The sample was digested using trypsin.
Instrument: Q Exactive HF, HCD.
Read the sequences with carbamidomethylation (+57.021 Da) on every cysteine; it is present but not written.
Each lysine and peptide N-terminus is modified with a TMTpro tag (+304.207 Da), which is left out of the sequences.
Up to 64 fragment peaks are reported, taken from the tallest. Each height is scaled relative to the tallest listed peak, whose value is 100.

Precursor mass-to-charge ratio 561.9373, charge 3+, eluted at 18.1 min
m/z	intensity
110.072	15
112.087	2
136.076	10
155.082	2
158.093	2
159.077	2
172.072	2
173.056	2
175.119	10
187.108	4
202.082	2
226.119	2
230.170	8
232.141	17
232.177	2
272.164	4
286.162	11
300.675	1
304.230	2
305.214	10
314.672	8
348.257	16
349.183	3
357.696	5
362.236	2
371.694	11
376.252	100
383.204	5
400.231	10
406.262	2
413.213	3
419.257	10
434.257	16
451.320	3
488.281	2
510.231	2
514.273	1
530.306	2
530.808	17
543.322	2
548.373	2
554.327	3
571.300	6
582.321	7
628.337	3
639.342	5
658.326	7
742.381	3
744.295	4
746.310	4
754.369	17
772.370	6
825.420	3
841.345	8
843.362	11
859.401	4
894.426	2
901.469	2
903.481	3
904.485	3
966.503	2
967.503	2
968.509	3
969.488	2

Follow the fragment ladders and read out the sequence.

In neutral form, the 3+ precursor at m/z 561.9373 has a mass of 1682.790 Da.

y-ion series, C-terminus onward, starting at 19.018 (water plus a proton):
y1 175.119: +156.101 = R
y3 400.231: +225.112 = a mass that would fit P + Q
y4 514.273: +114.042 = N
y5 571.300: +57.027 = G
y6 658.326: +87.026 = S
y7 772.370: +114.044 = N
y8 859.401: +87.031 = S
Between the last y ion and the whole peptide (MH+): 824.40 = an unread stretch

The b ions, taken from the N-terminus, build up from a proton (1.007):
b1 362.236: +361.229 = G with the terminal +304.21
b2 419.257: +57.021 = G
b3 582.321: +163.064 = Y
b4 639.342: +57.021 = G
b5 754.369: +115.027 = D

Across the two ladders, b 754.369 to the complement of y 859.401: 71.03 = A

Partial sequence: GGYGDASNSGN(225.112 Da)R.

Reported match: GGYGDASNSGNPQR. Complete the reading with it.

PQ accounts for the 225.112 gap (calc. 225.111).
Whole peptide: calculated 1682.793 Da, measured 1682.790.

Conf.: near certain
Peak labels:
175.119  y(1) +R
400.231  y(3) +PQ
514.273  y(4) +N
571.300  y(5) +G
658.326  y(6) +S
772.370  y(7) +N
859.401  y(8) +S
362.236  b(1) +G
419.257  b(2) +G
582.321  b(3) +Y
639.342  b(4) +G
754.369  b(5) +D
158.093  y(1)-NH3
383.204  y(3)-NH3
894.426  b(7)-H2O
554.327  a(3)
112.087  imm R-NH3
136.076  imm Y
305.214  tag ion